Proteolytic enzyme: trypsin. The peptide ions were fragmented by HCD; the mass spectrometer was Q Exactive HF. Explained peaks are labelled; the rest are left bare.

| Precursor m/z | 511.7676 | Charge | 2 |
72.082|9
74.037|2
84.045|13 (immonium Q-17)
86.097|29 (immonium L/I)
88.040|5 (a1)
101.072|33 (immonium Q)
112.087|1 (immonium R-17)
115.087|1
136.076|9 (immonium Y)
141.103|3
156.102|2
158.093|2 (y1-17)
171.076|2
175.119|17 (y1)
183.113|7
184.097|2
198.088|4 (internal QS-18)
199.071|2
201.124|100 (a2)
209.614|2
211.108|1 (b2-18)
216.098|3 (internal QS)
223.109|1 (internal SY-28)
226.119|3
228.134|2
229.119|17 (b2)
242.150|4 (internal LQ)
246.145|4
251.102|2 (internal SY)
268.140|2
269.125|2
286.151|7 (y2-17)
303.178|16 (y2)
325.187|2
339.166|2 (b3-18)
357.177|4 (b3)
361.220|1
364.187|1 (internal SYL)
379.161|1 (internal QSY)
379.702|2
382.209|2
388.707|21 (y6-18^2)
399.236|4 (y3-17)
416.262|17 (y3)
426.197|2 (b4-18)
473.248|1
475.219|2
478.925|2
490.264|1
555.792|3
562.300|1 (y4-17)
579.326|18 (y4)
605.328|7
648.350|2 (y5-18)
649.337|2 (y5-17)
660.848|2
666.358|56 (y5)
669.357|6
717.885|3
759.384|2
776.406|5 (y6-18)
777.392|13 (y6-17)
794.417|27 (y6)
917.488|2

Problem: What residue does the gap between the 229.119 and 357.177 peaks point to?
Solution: The interval measures 128.058 and matches glutamine (Q), residue mass 128.059.

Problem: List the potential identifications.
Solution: DLQSYLQR 99%

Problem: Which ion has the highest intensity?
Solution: The peak at m/z 201.124 is assigned to a2, which represents the first 2 residues (DL), charge 1+, minus CO.

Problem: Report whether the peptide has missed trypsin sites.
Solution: Missed cleavages: none.

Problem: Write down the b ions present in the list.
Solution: b2 and b3.